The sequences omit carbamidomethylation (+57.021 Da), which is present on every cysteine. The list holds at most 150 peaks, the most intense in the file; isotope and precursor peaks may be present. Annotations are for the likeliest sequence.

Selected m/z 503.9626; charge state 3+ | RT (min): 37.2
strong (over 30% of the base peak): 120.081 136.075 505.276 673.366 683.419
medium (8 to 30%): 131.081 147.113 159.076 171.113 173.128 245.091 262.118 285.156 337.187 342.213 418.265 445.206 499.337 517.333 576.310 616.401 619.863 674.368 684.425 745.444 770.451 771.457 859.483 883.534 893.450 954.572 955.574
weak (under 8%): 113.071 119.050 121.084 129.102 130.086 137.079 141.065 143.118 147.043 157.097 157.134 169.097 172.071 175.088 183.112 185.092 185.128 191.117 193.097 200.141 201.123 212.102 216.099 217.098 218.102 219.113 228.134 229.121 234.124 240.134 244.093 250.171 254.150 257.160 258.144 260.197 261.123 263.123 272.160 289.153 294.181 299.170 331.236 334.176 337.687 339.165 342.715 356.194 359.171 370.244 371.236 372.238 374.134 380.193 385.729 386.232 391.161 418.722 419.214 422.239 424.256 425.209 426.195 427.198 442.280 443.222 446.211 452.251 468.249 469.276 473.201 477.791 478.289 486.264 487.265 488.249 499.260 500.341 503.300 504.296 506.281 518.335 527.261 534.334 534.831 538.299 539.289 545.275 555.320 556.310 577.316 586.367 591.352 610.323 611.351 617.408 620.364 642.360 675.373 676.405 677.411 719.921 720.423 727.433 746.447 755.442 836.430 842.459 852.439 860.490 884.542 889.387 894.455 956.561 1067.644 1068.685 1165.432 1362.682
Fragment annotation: 147.113 [y1 +K], 499.337 [y4 +PVR], 250.171 [y4++], 586.367 [y5 +S], 683.419 [y6 +P], 342.213 [y6++], 770.451 [y7 +S], 385.729 [y7++], 883.534 [y8 +L], 954.572 [y9 +A], 477.791 [y9++], 534.334 [y10++ +I], 591.352 [y11++ +N], 619.863 [y12++ +G], 676.405 [y13++ +I], 719.921 [y14++ +S], 159.076 [b2 +AS], 272.160 [b3 +I], 443.222 [b5 +GN], 556.310 [b6 +I], 129.102 [y1-H2O], 130.086 [y1-NH3], 469.276 [y9-NH3++], 611.351 [y12-NH3++], 141.065 [b2-H2O], 254.150 [b3-H2O], 425.209 [b5-H2O], 426.195 [b5-NH3], 538.299 [b6-H2O], 610.323 [b7-NH3], 131.081 [a2], 755.442 [precursor++], 240.134 [int SIG-H2O], 258.144 [int SIG], 285.156 [int IGN], 299.170 [int NIA], 356.194 [int GNIA], 342.715 [y6++ M+1], 386.232 [y7++ M+1], 478.289 [y9++ M+1], 500.341 [y4 M+1], 534.831 [y10++ M+1], 620.364 [y12++ M+1], 684.425 [y6 M+1], 720.423 [y14++ M+1], 771.457 [y7 M+1], 884.542 [y8 M+1], 955.574 [y9 M+1]
Peptide call: ASIGNIALSPSPVRK
Assignment confidence: very high, 99%
Molecular formula: C66H116N20O20 | Backbone bonds with an ion: 12 of 14 | Neutral mass: 1508.866 Da | Stretches of unproven order: P12-R14
Likely interfering peptide: FNEVVSALK (2+), giving 260.197 [y2], 262.118 [b2], 331.236 [y3], 391.161 [b3], 418.265 [y4], 517.333 [y5], 616.401 [y6], 745.444 [y7], 859.483 [y8]

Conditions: Species listed for the study: Homo sapiens and Mus musculus. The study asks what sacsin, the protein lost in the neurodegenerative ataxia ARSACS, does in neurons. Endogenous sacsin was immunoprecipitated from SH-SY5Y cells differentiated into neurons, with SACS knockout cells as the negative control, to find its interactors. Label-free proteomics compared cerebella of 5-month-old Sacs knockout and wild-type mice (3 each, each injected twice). Recorded for this sample: strain: C57BL/6; material: cerebellum; genotype: Sacs knockout; extract: whole tissue lysate (8 M urea); method: Orbitrap Exploris 480. The digesting enzyme was trypsin. The technique used to fragment the peptides was HCD.